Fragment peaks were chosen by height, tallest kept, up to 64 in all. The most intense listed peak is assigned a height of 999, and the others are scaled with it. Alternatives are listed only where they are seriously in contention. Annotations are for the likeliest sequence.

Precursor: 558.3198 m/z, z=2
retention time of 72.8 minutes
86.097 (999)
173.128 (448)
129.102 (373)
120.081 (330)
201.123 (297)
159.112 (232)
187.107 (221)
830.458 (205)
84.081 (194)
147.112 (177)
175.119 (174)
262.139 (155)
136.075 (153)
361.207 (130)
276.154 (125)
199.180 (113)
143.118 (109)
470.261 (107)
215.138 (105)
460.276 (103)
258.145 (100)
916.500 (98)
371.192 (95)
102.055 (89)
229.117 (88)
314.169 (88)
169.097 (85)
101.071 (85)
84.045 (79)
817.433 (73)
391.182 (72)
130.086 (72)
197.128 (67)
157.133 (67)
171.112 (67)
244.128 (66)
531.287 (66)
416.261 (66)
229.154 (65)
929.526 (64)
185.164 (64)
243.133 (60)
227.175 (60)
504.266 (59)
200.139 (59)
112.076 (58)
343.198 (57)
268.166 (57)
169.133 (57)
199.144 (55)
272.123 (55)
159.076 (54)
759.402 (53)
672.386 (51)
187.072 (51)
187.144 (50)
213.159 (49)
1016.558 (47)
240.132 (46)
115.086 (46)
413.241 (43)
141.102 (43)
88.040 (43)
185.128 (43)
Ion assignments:
147.112: y1 +K
262.139: y2 +D
361.207: y3 +V
460.276: y4 +V
830.458: y8
929.526: y9 +V
1016.558: y10 +S
187.107: b2 +VS
343.198: b4 +VG
129.102: y1-H2O
130.086: y1-NH3
244.128: y2-H2O
169.097: b2-H2O
268.166: b3-H2O
159.112: a2
272.123: internal VGD
314.169: internal DVV
371.192: internal VGDV
413.241: internal DVVV
84.081: imm. K-NH3
88.040: imm. D
Assignment: VSVGDVVVVDK
ID confidence: 0.99
Not ruled out: -
Modifications: none | Chemical formula: C49H86N12O17 | Error: +1.5 ppm | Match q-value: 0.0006 | Residues whose order the peaks leave open: D5-V7

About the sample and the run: Proteolysis: trypsin. MS2 spectra: HCD, acquired on Q Exactive Plus.